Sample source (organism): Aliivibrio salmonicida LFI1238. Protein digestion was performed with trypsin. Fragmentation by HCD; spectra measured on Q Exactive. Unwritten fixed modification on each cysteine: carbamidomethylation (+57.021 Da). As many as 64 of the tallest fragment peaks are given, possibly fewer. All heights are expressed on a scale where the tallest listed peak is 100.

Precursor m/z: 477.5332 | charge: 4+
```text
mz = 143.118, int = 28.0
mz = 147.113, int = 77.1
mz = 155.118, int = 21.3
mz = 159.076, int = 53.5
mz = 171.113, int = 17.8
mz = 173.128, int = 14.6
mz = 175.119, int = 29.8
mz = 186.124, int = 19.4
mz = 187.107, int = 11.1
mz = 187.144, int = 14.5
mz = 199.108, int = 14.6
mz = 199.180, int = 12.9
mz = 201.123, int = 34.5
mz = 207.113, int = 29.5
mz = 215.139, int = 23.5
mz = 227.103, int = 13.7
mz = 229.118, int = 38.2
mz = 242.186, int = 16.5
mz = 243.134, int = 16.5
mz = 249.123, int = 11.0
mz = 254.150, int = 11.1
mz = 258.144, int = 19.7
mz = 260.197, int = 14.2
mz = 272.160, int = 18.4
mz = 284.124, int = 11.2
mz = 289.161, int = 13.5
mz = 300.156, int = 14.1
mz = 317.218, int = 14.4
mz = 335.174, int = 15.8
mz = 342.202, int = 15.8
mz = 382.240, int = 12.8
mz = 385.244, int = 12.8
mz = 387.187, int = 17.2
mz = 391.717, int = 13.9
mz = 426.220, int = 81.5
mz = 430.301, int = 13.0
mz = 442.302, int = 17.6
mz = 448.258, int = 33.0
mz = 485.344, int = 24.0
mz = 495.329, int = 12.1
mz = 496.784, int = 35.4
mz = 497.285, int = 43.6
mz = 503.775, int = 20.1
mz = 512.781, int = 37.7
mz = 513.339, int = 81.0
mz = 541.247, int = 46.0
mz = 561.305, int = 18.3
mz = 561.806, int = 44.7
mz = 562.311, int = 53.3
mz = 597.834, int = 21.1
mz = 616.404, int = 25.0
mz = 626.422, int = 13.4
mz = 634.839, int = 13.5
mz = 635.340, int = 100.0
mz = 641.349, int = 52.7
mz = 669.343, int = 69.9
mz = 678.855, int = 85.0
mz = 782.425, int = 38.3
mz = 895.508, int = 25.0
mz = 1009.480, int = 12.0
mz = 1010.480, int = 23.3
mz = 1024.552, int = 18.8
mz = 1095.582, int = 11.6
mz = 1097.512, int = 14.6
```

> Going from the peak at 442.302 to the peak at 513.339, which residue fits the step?
The distance between the peaks is 71.037, which fits the residue mass of alanine (A), 71.037.

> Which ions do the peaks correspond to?
  175.119 y1 +R
  289.161 y2 +N
  426.220 y3 +H
  541.247 y4 +D
  669.343 y5 +K
  335.174 y5^2
  782.425 y6 +I
  391.717 y6^2
  895.508 y7 +L
  448.258 y7^2
  1024.552 y8 +E
  512.781 y8^2
  562.311 y9^2 +V
  597.834 y10^2 +A
  641.349 y11^2 +S
  242.186 b2 +KL
  442.302 b4 +SL
  513.339 b5 +A
  626.422 b6 +I
  503.775 y8-H2O^2
  495.329 b5-H2O
  485.344 a5
  254.150 SLA-H2O internal
  258.144 SAV internal
  272.160 SLA internal
  300.156 AVE internal
  342.202 VEL internal
  385.244 LSLA internal
  387.187 SAVE internal

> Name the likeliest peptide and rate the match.
1. KLSLAISAVELIKDHNR: 99%

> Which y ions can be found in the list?
y1, y2, y3, y4, y5, y6, y7, y8, y9, y10 and y11.

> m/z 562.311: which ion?
The identity of the m/z 562.311 peak is y9^2: the last 9 residues (VELIKDHNR), charge 2+.

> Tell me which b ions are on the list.
b2, b4, b5 and b6.